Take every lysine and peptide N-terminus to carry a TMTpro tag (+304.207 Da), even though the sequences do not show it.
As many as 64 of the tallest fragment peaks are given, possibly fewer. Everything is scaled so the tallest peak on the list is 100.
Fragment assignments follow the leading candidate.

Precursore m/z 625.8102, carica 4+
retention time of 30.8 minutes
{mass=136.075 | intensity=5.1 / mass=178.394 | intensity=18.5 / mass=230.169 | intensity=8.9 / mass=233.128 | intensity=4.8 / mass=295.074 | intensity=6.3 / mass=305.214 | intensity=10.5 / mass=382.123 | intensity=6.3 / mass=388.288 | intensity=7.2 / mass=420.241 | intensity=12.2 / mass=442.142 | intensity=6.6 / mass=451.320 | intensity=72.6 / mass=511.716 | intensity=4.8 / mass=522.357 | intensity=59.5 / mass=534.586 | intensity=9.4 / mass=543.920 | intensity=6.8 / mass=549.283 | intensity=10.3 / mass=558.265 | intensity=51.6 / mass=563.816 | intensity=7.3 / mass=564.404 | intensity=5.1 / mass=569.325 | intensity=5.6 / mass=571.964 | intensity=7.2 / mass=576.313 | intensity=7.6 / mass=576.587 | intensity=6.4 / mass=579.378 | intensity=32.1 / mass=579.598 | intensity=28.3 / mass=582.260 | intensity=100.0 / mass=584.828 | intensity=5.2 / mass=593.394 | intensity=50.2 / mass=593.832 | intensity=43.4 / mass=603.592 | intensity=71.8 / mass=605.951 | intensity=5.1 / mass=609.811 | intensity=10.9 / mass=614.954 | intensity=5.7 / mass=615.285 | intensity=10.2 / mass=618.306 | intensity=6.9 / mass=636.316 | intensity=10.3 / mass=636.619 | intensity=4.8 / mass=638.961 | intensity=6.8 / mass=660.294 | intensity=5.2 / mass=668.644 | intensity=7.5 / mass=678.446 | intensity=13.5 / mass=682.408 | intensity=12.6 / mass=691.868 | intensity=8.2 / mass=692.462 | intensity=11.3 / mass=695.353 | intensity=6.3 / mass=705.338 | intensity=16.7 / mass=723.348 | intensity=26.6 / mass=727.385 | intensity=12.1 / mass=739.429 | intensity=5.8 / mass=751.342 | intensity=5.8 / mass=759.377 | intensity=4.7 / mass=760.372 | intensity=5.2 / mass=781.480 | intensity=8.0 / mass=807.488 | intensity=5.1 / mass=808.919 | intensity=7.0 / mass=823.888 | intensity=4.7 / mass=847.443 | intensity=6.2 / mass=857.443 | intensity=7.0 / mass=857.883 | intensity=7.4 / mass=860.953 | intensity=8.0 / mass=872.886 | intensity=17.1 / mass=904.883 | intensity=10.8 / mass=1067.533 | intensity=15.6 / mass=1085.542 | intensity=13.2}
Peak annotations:
  451.320 y1
  522.357 y2
  593.394 y3
  692.462 y4
  759.377 y12++
  420.241 b1
  549.283 b2
  636.316 b3
  723.348 b4
  727.385 y12-CH4SO++
  618.306 b3-H2O
  705.338 b4-H2O
  695.353 a4
  609.811 precursor-CH4SO++++
  136.075 imm(Y)
  305.214 cleaved tag
Candidate: DESSPYAAM[+15.9949]LAAQDVAAK + a calcium ion in place of two protons (+37.947 Da) (site open), probability 90%
Measured neutral mass: 2499.212 Da

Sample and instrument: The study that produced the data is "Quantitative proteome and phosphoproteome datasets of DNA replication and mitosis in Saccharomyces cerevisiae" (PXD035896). Sample from Saccharomyces cerevisiae. Cells harvested by centrifugation, rinsed with 20% TCA, digested, TMT-labelled and multiplexed; proteome and phosphopeptide-enriched fractions analysed on Orbitrap Fusion Lumos and Orbitrap Eclipse. Sample conditions: strain: W303; material: cells; genotype: wild type; medium: YEPD (yeast extract, peptone, glucose); method: TMT isobaric labelling. Proteolysis: trypsin. Fragmentation | HCD.